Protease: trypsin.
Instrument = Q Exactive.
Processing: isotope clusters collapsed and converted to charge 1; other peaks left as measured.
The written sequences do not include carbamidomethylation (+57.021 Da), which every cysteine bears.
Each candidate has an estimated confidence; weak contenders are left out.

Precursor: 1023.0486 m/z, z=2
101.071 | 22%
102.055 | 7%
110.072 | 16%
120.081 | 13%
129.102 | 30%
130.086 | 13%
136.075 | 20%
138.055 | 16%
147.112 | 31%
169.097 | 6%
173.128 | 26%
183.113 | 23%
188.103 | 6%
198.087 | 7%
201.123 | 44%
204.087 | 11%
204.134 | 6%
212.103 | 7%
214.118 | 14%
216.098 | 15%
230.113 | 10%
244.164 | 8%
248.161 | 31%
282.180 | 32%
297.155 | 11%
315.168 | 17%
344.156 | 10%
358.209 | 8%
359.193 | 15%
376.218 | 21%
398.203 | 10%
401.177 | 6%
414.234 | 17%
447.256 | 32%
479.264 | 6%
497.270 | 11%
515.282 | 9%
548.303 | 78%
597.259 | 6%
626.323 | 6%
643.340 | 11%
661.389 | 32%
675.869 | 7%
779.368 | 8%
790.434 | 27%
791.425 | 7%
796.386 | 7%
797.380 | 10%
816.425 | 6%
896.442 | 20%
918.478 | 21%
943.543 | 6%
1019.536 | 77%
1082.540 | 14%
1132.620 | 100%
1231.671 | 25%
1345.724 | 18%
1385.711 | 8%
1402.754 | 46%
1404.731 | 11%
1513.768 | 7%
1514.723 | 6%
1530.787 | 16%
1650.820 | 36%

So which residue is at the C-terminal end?
K, lysine.

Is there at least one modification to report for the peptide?
Modifications to report: none.

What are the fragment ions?
mz,ion
101.071,imm Q
102.055,imm E
129.102,y1-H2O
130.086,y1-NH3
147.112,y1
173.128,a2
183.113,b2-H2O
188.103,int. NT-CO
198.087,int. NT-H2O
201.123,b2
212.103,int. TQ-H2O
214.118,int. VN
216.098,int. NT
230.113,int. TQ
248.161,y2
282.180,b3-H2O
297.155,int. TVN-H2O
315.168,int. TVN
344.156,int. NTQ
358.209,y3-H2O
359.193,y3-NH3
376.218,y3
401.177,int. NTQG
414.234,b4
447.256,y4
497.270,b5-H2O
515.282,b5
548.303,y5
643.340,b6
661.389,y6
790.434,y7
796.386,b8-H2O
797.380,b8-NH3
816.425,y15^2
896.442,b9-NH3
1019.536,y9
1132.620,y10
1345.724,y12
1402.754,y13

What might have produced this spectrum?
VTVNTQGNVLTQEITAQTK
Certainty: very high, 99%

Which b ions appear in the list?
b2, b4, b5 and b6.

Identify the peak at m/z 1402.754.
The peak at m/z 1402.754 is the ion y13, which here means the last 13 residues (GNVLTQEITAQTK), charge 1+.

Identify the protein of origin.
Complement C3a.1 precursor (c3a.1, A0A8M1P7C1), residues 403 to 421.